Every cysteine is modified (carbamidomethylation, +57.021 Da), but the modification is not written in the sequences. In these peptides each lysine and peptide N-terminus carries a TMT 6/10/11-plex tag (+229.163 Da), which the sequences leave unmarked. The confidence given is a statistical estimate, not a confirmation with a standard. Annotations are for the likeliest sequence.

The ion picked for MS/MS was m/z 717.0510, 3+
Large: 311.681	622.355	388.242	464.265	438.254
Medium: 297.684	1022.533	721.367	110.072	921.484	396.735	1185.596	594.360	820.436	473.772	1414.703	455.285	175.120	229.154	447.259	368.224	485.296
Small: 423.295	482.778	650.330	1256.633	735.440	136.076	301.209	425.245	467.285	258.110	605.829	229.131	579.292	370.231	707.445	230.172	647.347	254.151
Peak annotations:
110.072  immonium H
136.076  immonium Y
175.120  y1
229.131  y2-NH3
230.172  intact tag
258.110  internal AAD
301.209  b1
311.681  b4^2
368.224  b5^2
370.231  b2-H2O
388.242  b2
396.735  b6^2
438.254  b7-H2O^2
447.259  b7^2
464.265  y4
467.285  b3-H2O
473.772  b8-H2O^2
482.778  b8^2
485.296  b3
579.292  y5
594.360  a4
605.829  b10-H2O^2
622.355  b4
650.330  y6
707.445  a5
721.367  y7
735.440  b5
820.436  y8
921.484  y9
1022.533  y10
1185.596  y11
1256.633  y12
1414.703  y14
Best hit: ASPHIGTAYTTVAADAFAR
Chance of being right: 0.99
Other contenders: n/a
Modifications: only the fixed ones | Formula: C93[13C]4H150N25[15N]O29 | Theoretical neutral mass: 2148.1167 Da | Precursor error: +6.7 ppm | Source protein: Methionine--tRNA ligase (metG, B8FY31) | Protein positions: 14-32 | Protein's organism: Desulfitobacterium hafniense | Precursor neutral mass: 2148.131 Da | Specificity: one end was not made by the enzyme

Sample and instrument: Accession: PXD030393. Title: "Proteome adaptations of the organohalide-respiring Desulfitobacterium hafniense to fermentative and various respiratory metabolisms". Sample source (organism): Desulfitobacterium hafniense DCB-2. Conditions of this sample: strain: DCB-2; material: cells; extract: OFF-Gel peptide fraction; fraction: 09. Digestion: trypsin. Precursors were fragmented using HCD; instrument: Orbitrap Fusion Lumos.